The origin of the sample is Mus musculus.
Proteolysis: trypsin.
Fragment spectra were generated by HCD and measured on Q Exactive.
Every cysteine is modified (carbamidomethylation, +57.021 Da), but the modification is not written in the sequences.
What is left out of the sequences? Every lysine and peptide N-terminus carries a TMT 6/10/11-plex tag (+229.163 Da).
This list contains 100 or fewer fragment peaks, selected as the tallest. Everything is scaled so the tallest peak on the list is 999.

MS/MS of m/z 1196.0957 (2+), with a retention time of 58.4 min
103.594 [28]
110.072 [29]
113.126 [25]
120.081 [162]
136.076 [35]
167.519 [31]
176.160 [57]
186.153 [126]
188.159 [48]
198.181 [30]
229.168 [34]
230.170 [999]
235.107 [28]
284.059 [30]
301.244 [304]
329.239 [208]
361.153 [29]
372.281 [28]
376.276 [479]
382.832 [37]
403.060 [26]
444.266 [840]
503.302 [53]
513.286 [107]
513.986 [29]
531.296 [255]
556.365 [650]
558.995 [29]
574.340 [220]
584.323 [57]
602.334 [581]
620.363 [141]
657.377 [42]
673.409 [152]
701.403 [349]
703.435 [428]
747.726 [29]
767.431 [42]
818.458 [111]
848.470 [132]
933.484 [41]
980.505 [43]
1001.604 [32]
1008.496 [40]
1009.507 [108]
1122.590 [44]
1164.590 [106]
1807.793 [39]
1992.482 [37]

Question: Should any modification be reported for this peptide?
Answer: Modified: yes (oxidation on M15).

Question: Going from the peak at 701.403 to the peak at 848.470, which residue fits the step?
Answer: A difference of 147.067 is observed; it matches phenylalanine (F), residue mass 147.068.

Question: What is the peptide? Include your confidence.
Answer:
* VDSAVFCLCLDDFPM[+15.9949]K: almost certain

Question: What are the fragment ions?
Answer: 120.081: immonium F; 230.170: tag ion; 301.244: a1; 329.239: b1; 376.276: y1; 444.266: b2; 503.302: a3; 513.286: b3-H2O; 531.296: b3; 556.365: y3-CH4SO; 574.340: a4; 584.323: b4-H2O; 602.334: b4; 620.363: y3; 673.409: a5; 701.403: b5; 703.435: y4-CH4SO; 767.431: y4; 818.458: y5-CH4SO; 848.470: b6; 933.484: y6-CH4SO; 980.505: a7; 1008.496: b7

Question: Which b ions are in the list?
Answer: b1, b2, b3, b4, b5, b6 and b7.

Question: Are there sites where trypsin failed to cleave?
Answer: Zero.